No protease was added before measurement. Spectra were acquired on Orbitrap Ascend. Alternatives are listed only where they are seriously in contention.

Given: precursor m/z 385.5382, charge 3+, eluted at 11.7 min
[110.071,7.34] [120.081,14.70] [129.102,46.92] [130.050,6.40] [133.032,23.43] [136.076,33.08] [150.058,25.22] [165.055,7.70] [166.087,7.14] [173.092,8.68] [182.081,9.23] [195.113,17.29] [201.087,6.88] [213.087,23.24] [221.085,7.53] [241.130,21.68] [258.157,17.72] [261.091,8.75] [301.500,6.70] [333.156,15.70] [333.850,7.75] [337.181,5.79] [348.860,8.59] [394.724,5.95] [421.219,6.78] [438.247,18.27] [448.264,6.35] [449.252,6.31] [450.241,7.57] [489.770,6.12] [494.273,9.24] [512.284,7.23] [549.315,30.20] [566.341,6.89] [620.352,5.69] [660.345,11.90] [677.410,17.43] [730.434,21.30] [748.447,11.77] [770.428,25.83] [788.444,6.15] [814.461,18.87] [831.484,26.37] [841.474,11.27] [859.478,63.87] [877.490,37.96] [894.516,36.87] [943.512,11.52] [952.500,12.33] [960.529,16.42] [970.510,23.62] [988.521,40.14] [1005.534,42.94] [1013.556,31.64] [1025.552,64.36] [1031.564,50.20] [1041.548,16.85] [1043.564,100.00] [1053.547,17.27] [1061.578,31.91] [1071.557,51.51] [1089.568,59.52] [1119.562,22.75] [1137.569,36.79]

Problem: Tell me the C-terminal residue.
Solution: M, methionine.

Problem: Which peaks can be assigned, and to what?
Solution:
y1 150.058
y8 1053.547
b2 258.157
b3 421.219
b4 549.315
b5 677.410
b6 748.447
b7 877.490
y2-NH3 261.091
b2-NH3 241.130
b6-H2O 730.434
b7-H2O 859.478
b8-NH3 988.521
b8-H2O(2+) 494.273
internal RYK 448.264
imm(Y) 136.076

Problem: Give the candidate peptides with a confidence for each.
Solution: TRYKKAEQM (prob. 99%)

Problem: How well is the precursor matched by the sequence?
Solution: With a calculated m/z of 385.5377, the error comes to +1.2 ppm.